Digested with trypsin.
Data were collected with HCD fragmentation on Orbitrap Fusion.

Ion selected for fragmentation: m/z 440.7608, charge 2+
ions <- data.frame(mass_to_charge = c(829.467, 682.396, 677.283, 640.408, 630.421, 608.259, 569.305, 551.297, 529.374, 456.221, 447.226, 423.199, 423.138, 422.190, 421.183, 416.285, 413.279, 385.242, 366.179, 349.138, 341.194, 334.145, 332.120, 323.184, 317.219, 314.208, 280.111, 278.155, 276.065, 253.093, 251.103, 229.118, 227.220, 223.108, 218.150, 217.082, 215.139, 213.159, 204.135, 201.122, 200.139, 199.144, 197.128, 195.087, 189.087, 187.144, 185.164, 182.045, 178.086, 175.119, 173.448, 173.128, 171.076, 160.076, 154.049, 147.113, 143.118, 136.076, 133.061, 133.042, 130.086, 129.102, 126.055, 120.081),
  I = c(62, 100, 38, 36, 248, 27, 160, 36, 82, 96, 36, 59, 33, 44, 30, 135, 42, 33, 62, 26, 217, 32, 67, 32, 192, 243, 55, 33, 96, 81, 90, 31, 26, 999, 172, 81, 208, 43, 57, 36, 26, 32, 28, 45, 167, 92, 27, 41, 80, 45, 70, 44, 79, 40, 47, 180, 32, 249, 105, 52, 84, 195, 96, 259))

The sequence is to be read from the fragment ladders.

Taking the precursor at m/z 440.7608 with its charge of 2+, we get a neutral mass of 879.507 Da.

Take water plus a proton (19.018) as the start and read the y series from the C-terminus:
y1 147.113: +128.095 = K
y2 218.150: +71.037 = A
y3 317.219: +99.069 = V
y4 416.285: +99.066 = V
y5 529.374: +113.089 = L/I
y6 630.421: +101.047 = T
The gap from the last y ion to the whole peptide (MH+) is 250.09, which corresponds to a gap (could be S + Y, in either order)

That gives [250.09 Da]TLVVAK; these steps do not settle the rest. Read L as L or I.

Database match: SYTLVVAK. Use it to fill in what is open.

Gap 250.09 -> SY (250.095)
The peptide's calculated mass is 879.507 Da.

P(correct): 0.99
Marked peaks: 129.102 y1-H2O | 130.086 y1-NH3 | 136.076 Imm-Y | 147.113 y1 | 185.164 int. LV-CO | 187.144 int. TL-CO | 197.128 int. TL-H2O | 199.144 int. VV | 200.139 y2-H2O | 201.122 y2-NH3 | 213.159 int. LV | 215.139 int. TL | 218.150 y2 | 223.108 a2 | 251.103 b2 | 314.208 int. TLV | 317.219 y3 | 334.145 b3-H2O | 413.279 int. TLVV | 416.285 y4 | 447.226 b4-H2O | 529.374 y5 | 630.421 y6